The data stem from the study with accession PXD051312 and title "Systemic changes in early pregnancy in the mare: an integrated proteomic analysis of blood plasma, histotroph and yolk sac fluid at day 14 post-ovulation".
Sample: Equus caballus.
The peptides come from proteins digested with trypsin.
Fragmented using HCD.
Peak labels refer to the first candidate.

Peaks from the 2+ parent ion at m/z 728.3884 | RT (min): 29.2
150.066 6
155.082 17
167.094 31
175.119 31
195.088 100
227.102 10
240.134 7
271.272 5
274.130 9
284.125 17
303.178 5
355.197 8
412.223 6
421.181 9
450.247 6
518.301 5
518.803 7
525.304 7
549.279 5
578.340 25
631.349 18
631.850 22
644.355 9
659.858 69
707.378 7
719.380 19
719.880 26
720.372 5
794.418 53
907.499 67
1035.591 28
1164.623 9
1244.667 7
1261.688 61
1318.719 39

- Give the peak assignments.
  175.119 y1, 303.178 y2, 450.247 y3, 578.340 y4, 707.378 y5, 794.418 y6, 907.499 y7, 1035.591 y8, 518.301 y8^2, 1164.623 y9, 1261.688 y10, 631.349 y10^2, 1318.719 y11, 659.858 y11^2, 195.088 b2, 421.181 b4, 549.279 b5, 1244.667 y10-NH3, 274.130 b3-H2O, 644.355 b6-H2O, 167.094 a2, 719.380 prec-H2O^2, 719.880 prec-NH3^2, 155.082 internal-GP, 227.102 internal-PE, 284.125 internal-GPE, 355.197 internal-PEK, 631.850 y10^2 13C

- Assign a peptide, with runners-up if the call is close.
  HGPEKLSEKFQR
Confidence: confident

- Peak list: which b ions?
  b2, b4 and b5.